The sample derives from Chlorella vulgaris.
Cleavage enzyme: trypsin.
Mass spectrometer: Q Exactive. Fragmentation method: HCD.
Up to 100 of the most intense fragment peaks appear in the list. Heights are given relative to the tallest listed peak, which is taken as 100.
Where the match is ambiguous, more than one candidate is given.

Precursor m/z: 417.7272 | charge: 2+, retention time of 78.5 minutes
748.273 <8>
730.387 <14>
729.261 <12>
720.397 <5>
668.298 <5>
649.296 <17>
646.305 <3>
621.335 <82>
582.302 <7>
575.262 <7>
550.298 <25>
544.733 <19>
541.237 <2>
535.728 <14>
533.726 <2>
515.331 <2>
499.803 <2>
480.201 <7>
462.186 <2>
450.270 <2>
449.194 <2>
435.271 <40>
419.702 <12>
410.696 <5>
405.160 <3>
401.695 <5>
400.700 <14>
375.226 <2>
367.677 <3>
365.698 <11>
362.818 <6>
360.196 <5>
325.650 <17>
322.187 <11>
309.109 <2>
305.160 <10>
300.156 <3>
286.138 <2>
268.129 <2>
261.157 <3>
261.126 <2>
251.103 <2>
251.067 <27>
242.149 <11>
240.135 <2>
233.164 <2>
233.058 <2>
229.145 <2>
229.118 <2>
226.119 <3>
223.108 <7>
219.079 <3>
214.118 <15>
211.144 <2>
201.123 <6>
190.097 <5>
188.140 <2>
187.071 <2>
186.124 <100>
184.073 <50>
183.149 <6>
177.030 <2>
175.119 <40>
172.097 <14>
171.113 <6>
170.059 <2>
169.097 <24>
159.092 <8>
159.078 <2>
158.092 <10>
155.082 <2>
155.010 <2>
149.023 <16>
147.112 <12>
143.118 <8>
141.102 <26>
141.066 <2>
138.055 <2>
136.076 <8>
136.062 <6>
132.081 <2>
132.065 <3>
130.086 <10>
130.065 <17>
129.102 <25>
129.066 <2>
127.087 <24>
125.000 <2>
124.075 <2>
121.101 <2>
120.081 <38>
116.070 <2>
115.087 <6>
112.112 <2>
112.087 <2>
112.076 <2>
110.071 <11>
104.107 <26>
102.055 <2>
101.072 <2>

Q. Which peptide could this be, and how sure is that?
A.
- NVADLFR (prob. 99%)

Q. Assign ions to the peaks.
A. 186.124 [a(2)] | 621.335 [y(5)] | 175.119 [y(1)] | 435.271 [y(3)] | 120.081 [F immonium] | 550.298 [y(4)] | 214.118 [b(2)] | 322.187 [y(2)] | 305.160 [y(2)-NH3] | 158.092 [y(1)-NH3] | 720.397 [y(6)] | 300.156 [int(ADL)] | 112.087 [R-NH3 immonium] | 286.138 [int(VAD)] | 268.129 [b(3)-NH3]